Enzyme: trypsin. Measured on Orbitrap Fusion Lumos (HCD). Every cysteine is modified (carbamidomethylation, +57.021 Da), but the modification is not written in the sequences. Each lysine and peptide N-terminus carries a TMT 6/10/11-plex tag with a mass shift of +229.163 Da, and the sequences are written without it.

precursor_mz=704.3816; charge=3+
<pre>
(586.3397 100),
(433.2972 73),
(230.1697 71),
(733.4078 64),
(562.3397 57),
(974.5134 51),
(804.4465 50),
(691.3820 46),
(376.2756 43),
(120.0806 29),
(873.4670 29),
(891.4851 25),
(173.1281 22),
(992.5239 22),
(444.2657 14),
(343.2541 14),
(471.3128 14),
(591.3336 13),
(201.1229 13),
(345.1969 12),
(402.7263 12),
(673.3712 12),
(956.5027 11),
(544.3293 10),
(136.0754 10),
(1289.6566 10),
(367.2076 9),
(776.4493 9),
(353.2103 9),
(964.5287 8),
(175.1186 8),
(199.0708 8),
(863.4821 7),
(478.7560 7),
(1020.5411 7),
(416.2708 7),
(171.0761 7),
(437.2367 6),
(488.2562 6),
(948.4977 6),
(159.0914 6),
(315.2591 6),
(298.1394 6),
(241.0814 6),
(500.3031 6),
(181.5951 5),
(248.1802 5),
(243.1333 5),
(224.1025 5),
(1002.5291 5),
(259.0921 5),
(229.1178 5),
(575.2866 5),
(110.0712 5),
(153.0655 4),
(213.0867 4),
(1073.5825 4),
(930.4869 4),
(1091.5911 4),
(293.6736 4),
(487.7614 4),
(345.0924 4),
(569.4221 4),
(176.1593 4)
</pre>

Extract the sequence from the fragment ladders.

A precursor at m/z 704.3816 with charge 3+ means a neutral mass of 2110.123 Da.

Reading from the C-terminal end, the y series starts at water plus a proton (19.018):
y1 376.2756: +357.2578 = K(+229.16)
y2 433.2972: +57.0216 = G
y3 562.3397: +129.0425 = E
y4 691.3820: +129.0423 = E
y? 1020.5411: +329.1591 = unidentified residues
MH+ exceeds the last y ion by 1090.59, corresponding to unidentified residues

Starting from a proton (1.007), the b series reads from the N-terminus:
b1 343.2541: +342.2468 = L/I with the terminal +229.16
b2 471.3128: +128.0587 = Q
b3 586.3397: +115.0269 = D
b4 733.4078: +147.0681 = F
b5 804.4465: +71.0387 = A
b6 891.4851: +87.0386 = S
b7 992.5239: +101.0388 = T
b8 1091.5911: +99.0672 = V

That gives LQDFASTV<gap 329.1591>EEGK; these steps do not settle the rest. Leu and Ile weigh the same, so both are written L.

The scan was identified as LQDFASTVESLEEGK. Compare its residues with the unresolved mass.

ESL weighs 329.159, for the gap of 329.1591.
The whole peptide comes to 2110.120 Da, against 2110.123 measured.

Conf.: 0.99
Ions assigned:
imm. F	120.0806
internal TV-CO	173.1281
internal TV	201.1229
internal VE	229.1178
tag ion	230.1697
internal EE-H2O	241.0814
internal LE	243.1333
internal EE	259.0921
a1	315.2591
b1	343.2541
y1	376.2756
y2-NH3	416.2708
y2	433.2972
b2	471.3128
y3-H2O	544.3293
y3	562.3397
b3	586.3397
y4-H2O	673.3712
y4	691.3820
b4	733.4078
a5	776.4493
b5	804.4465
a6	863.4821
b6-H2O	873.4670
b6	891.4851
a7	964.5287
b7-H2O	974.5134
b7	992.5239
y7-H2O	1002.5291
y7	1020.5411
b8-H2O	1073.5825
b8	1091.5911
b10-H2O	1289.6566